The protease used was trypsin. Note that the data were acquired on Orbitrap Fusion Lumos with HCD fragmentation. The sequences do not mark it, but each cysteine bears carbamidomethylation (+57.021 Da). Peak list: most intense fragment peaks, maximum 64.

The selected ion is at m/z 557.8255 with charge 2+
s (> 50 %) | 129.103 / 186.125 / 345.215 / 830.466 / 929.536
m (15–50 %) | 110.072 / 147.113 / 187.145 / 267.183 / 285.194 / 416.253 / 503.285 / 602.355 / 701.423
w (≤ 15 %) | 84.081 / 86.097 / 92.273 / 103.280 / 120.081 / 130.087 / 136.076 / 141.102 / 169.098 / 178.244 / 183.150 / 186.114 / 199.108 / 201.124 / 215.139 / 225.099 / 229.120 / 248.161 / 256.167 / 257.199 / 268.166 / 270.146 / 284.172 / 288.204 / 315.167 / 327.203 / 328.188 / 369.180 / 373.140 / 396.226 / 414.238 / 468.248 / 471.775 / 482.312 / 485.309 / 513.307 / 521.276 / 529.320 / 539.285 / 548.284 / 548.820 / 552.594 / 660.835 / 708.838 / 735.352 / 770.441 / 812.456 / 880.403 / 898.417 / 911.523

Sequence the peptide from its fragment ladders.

Taking the precursor at m/z 557.8255 with its charge of 2+, we get a neutral mass of 1113.636 Da.

y ions in order from the C-terminus, measured from water plus a proton (19.018):
y1 147.113: +128.095 = K
y2 248.161: +101.048 = T
y3 345.215: +97.054 = P
y4 416.253: +71.038 = A
y5 503.285: +87.032 = S
y6 602.355: +99.070 = V
y7 701.423: +99.068 = V
y8 830.466: +129.043 = E
y9 929.536: +99.070 = V
Delta (MH+ - last y): 185.11 = possibly G + K

From a start of one proton (1.007), the b ions read from the N-terminal end:
b2 186.125: +185.118 = possibly G + K
b3 285.194: +99.069 = V
b4 414.238: +129.044 = E
b5 513.307: +99.069 = V
b ion 770.441: +257.134 = possibly A + W, or E + K, or R + T
Remaining mass between the last b ion and MH+ - H2O: 326.19 = an open gap

Sequence with mass gaps: [gap 185.118]VEVVSAPTK.

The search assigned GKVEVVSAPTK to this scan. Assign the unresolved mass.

GK weighs 185.116, for the gap of 185.118.
The peptide's calculated mass is 1113.639 Da.

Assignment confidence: secure, 99%
Fragment assignments: imm K-NH3 at 84.08; y1-H2O at 129.10; y1-NH3 at 130.09; y1 at 147.11; b2-NH3 at 169.10; b2 at 186.13; int(PT) at 199.11; int(VE-CO) at 201.12; int(VE) at 229.12; y2 at 248.16; a3 at 257.20; b3-H2O at 267.18; b3-NH3 at 268.17; int(APT) at 270.15; b3 at 285.19; y3-H2O at 327.20; y3-NH3 at 328.19; y3 at 345.22; b4-H2O at 396.23; b4 at 414.24; y4 at 416.25; a5 at 485.31; y5 at 503.29; b5 at 513.31; y10 2+ at 529.32; prec-H2O 2+ at 548.82; y6 at 602.36; y7 at 701.42; b8 at 770.44; y8-H2O at 812.46; y8 at 830.47; y9-H2O at 911.52; y9 at 929.54